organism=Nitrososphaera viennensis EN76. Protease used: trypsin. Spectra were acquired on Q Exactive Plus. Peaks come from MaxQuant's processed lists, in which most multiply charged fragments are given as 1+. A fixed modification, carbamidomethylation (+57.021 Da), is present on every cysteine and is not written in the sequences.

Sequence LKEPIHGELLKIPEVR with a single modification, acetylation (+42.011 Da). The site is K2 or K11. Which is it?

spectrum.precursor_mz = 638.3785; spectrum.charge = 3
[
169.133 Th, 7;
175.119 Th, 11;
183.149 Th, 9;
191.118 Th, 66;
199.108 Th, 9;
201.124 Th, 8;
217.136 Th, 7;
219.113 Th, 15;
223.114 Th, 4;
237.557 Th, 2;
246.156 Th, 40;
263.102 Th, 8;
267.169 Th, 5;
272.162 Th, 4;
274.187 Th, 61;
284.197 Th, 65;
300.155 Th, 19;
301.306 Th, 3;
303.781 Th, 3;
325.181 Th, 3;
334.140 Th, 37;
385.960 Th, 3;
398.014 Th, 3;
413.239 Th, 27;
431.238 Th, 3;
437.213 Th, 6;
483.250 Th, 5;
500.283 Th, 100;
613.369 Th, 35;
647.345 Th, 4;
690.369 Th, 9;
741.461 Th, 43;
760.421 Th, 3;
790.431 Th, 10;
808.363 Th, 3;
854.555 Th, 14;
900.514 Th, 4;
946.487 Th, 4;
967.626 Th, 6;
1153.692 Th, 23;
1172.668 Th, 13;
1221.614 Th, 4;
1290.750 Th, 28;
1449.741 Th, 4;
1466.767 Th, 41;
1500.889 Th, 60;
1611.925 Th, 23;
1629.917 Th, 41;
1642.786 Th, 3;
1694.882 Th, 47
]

Compatible with b2 at 284.197, y6 at 741.461 and y13 at 1500.889: K2. Not compatible: K11. So it is K2: LK(ac)EPIHGELLKIPEVR.

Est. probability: 90%
Annotated peaks:
500.28  y4
284.20  b2
274.19  y2
1500.89  y13
741.46  y6
1629.92  y14
613.37  y5
1290.75  y11
413.24  b3
1153.69  y10
1611.93  y14-18
300.16  K(ac)E internal
854.56  y7
1172.67  b10
175.12  y1
967.63  y8
437.21  IHGE internal
267.17  b2-17
483.25  y4-17
272.16  K(ac)E-28 internal
900.51  y15(2+)
946.49  b8